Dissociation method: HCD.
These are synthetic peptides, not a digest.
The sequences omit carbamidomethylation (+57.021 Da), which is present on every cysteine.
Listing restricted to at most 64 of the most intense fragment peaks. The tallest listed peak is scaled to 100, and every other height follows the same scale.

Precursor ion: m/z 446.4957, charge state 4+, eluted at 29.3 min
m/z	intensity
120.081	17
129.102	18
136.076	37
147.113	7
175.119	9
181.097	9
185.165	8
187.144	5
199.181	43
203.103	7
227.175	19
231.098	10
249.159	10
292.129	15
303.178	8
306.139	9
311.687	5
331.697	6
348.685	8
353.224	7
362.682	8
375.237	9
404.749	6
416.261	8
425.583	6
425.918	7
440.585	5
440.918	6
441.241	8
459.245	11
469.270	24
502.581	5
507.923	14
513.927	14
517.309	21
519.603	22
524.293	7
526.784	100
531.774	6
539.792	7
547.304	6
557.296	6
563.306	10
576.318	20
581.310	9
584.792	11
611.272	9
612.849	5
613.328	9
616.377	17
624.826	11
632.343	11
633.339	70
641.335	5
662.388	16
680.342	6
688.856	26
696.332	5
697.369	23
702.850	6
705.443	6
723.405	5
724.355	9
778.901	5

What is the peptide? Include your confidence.
LLYQNVDELHRQVR
Certainty: 0.99
Next best: none close

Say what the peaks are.
y1 175.12, y6²⁺ 404.75, y7²⁺ 469.27, y8²⁺ 526.78, y9²⁺ 576.32, y10²⁺ 633.34, y11²⁺ 697.37, y12²⁺ 778.90, y12³⁺ 519.60, y13³⁺ 557.30, b2 227.18, b5 632.34, y10-NH3²⁺ 624.83, y11-NH3²⁺ 688.86, a2 199.18, int YQ 292.13, Y immonium 136.08

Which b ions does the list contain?
b2 and b5.

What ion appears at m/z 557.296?
m/z 557.296 is identified as y13³⁺, representing the last 13 residues (LYQNVDELHRQVR), charge 3+.

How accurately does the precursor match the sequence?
0.0 ppm, based on a calculated m/z of 446.4957.

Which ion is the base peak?
The signal at m/z 526.784 corresponds to y8²⁺, namely the last 8 residues (DELHRQVR), charge 2+.